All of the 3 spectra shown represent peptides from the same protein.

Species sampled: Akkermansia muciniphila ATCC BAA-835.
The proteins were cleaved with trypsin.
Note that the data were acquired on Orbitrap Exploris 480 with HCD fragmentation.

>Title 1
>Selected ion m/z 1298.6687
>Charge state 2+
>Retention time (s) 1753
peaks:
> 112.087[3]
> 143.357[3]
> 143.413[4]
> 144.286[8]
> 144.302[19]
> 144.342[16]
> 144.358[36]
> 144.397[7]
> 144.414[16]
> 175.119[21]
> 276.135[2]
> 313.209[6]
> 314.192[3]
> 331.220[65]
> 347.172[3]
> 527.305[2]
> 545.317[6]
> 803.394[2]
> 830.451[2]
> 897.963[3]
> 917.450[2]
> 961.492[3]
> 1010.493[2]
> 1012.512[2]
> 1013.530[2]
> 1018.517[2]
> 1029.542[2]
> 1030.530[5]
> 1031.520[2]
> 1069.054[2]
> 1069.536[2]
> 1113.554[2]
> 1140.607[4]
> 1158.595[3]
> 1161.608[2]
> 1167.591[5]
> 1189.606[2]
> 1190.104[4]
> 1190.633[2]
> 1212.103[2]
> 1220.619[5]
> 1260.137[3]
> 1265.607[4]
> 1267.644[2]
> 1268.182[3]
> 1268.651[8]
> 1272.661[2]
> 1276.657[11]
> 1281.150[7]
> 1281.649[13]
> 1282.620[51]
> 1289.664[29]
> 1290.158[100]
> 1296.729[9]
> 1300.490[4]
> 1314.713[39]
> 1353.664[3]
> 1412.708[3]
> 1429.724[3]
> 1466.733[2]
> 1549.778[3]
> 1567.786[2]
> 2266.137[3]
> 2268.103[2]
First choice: AFGAITNQNIHDALTAQGVEVDRR [99%]
Annotated peaks:
| m/z | ion |
|---|---|
| 175.119 | y1 |
| 331.220 | y2 |
| 545.317 | y4 |
| 830.451 | y7 |
| 1029.542 | y9 |
| 1314.713 | y12 |
| 1429.724 | y13 |
| 961.492 | y17++ |
| 1018.517 | y18++ |
| 1069.054 | y19++ |
| 1189.606 | y22++ |
| 276.135 | b3 |
| 347.172 | b4 |
| 803.394 | b8 |
| 917.450 | b9 |
| 1030.530 | b10 |
| 1167.591 | b11 |
| 1282.620 | b12 |
| 1353.664 | b13 |
| 1466.733 | b14 |
| 1567.786 | b15 |
| 2266.137 | b22 |
| 313.209 | y2-H2O |
| 314.192 | y2-NH3 |
| 527.305 | y4-H2O |
| 1113.554 | y10-NH3 |
| 1412.708 | y13-NH3 |
| 1012.512 | b10-H2O |
| 1265.607 | b12-NH3 |
| 1549.778 | b15-H2O |
| 1289.664 | precursor-H2O++ |
| 1290.158 | precursor-NH3++ |
| 112.087 | immonium R-NH3 |
| 1190.104 | y22++ M+1 |

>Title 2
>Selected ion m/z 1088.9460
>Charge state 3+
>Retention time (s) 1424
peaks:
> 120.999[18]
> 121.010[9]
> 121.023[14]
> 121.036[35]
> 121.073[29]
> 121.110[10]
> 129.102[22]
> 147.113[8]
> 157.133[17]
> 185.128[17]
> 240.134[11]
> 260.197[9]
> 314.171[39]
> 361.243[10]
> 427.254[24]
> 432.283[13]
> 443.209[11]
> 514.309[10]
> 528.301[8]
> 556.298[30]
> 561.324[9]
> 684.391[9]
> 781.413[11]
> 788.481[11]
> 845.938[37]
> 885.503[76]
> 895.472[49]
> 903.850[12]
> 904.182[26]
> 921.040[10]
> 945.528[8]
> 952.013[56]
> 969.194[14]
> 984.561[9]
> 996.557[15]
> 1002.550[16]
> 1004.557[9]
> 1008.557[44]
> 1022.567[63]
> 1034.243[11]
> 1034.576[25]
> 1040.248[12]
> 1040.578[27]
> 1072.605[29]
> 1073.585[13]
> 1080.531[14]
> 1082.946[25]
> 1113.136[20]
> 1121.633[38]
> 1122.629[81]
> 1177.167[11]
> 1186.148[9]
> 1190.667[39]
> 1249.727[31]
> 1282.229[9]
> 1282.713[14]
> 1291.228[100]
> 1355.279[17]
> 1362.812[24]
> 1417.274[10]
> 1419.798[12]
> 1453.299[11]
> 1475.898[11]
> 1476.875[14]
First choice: AIELEKPIKSEGEHEVIIKVHPQVEATLK [99%]
Annotated peaks:
| m/z | ion |
|---|---|
| 147.113 | y1 |
| 260.197 | y2 |
| 361.243 | y3 |
| 432.283 | y4 |
| 561.324 | y5 |
| 885.503 | y8 |
| 1022.567 | y9 |
| 1121.633 | y10 |
| 1249.727 | y11 |
| 1362.812 | y12 |
| 1475.898 | y13 |
| 921.040 | y16++ |
| 1186.148 | y21++ |
| 1291.228 | y23++ |
| 1355.279 | y24++ |
| 1419.798 | y25++ |
| 984.561 | y26+++ |
| 185.128 | b2 |
| 314.171 | b3 |
| 427.254 | b4 |
| 556.298 | b5 |
| 684.391 | b6 |
| 781.413 | b14++ |
| 845.938 | b15++ |
| 895.472 | b16++ |
| 952.013 | b17++ |
| 1008.557 | b18++ |
| 1072.605 | b19++ |
| 1190.667 | b21++ |
| 1417.274 | b25++ |
| 129.102 | y1-H2O |
| 1004.557 | y9-H2O |
| 1282.229 | y23-H2O++ |
| 1282.713 | y23-NH3++ |
| 1113.136 | b20-H2O++ |
| 157.133 | a2 |
| 528.301 | a5 |
| 1082.946 | precursor-H2O+++ |

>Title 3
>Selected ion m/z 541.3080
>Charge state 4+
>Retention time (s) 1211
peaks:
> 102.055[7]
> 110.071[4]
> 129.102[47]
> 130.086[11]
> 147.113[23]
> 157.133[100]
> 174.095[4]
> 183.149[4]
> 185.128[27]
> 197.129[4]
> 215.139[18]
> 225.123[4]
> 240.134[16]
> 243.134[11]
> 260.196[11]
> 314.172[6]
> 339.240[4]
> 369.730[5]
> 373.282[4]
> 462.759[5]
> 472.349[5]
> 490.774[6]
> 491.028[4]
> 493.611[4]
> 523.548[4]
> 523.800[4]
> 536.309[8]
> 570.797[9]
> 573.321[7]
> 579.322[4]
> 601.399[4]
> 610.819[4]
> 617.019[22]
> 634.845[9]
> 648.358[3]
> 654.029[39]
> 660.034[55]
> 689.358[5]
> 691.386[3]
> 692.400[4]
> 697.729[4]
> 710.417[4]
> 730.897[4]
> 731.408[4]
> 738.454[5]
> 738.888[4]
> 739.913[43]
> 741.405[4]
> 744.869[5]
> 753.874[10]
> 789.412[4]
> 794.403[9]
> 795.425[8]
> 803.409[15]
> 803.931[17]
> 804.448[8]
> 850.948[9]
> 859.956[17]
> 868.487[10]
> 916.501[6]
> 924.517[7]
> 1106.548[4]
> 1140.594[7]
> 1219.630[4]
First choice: AIELEKPIKSEGEHEVIIK [99%]
Annotated peaks:
| m/z | ion |
|---|---|
| 147.113 | y1 |
| 260.196 | y2 |
| 373.282 | y3 |
| 472.349 | y4 |
| 601.399 | y5 |
| 738.454 | y6 |
| 369.730 | y6++ |
| 924.517 | y8 |
| 462.759 | y8++ |
| 1140.594 | y10 |
| 570.797 | y10++ |
| 634.845 | y11++ |
| 691.386 | y12++ |
| 739.913 | y13++ |
| 493.611 | y13+++ |
| 536.309 | y14+++ |
| 868.487 | y15++ |
| 579.322 | y15+++ |
| 617.019 | y16+++ |
| 660.034 | y17+++ |
| 697.729 | y18+++ |
| 523.548 | y18++++ |
| 185.128 | b2 |
| 314.172 | b3 |
| 648.358 | b12++ |
| 129.102 | y1-H2O |
| 130.086 | y1-NH3 |
| 731.408 | y13-NH3++ |
| 916.501 | y16-NH3++ |
| 157.133 | a2 |
| 215.139 | int(IE-CO) |
| 225.123 | int(IE-H2O) |
| 243.134 | int(IE) |
| 339.240 | int(KPI) |
| 102.055 | immonium E |
| 110.071 | immonium H |
| 523.800 | y18++++ M+1 |

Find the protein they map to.
Large ribosomal subunit protein bL9 (rplI, B2URE5).

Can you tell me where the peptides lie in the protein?
AFGAITNQNIHDALTAQGVEVDRR (92-115), AIELEKPIKSEGEHEVIIK (116-134), AIELEKPIKSEGEHEVIIKVHPQVEATLK (116-144).

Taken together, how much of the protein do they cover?
Coverage: 53 of 151 residues, 35%.